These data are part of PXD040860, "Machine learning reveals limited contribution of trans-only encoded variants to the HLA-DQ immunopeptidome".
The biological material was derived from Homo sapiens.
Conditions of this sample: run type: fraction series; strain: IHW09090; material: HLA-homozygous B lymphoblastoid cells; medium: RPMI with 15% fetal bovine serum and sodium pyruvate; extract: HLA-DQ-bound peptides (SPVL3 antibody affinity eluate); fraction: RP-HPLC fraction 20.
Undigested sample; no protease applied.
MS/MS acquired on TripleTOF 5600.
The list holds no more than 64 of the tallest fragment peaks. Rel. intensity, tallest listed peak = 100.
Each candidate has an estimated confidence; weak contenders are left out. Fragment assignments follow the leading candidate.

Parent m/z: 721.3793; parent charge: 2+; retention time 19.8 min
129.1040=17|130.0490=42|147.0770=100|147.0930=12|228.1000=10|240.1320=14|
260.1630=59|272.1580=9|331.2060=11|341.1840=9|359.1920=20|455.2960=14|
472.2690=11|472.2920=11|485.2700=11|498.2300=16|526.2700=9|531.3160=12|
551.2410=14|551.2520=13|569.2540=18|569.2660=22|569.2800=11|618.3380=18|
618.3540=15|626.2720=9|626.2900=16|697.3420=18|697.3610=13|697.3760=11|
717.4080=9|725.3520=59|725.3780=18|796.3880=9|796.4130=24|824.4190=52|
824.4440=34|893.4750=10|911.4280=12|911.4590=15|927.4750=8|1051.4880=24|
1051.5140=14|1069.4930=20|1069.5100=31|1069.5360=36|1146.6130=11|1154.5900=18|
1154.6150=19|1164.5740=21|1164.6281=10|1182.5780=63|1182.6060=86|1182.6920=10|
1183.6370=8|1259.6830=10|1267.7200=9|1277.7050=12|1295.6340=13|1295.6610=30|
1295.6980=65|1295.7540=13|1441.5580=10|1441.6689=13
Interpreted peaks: 130.0490: y1-NH3, 147.0770: y1, 260.1630: y2, 359.1920: int STGL, 498.2300: b10-NH3++, 531.3160: y5, 551.2410: b5-H2O, 569.2540: b5, 618.3380: y6, 626.2720: b6, 717.4080: y7, 725.3520: b7, 824.4190: b8, 911.4590: b9, 1051.5140: b11-H2O, 1069.5100: b11, 1154.6150: a12, 1164.5740: b12-H2O, 1182.6060: b12, 1295.6980: b13
Putative peptide: [Gln->pyro-Glu]-QEEKAGVVSTGLIQ
Probability: 0.99
Not ruled out: n/a
Modified residues: cyclisation to pyroglutamate on the N-terminus
Precursor mass error: -1.4 ppm
Matched intensity: 50%
Residues the ladder does not order: Q1-A5, T10-G11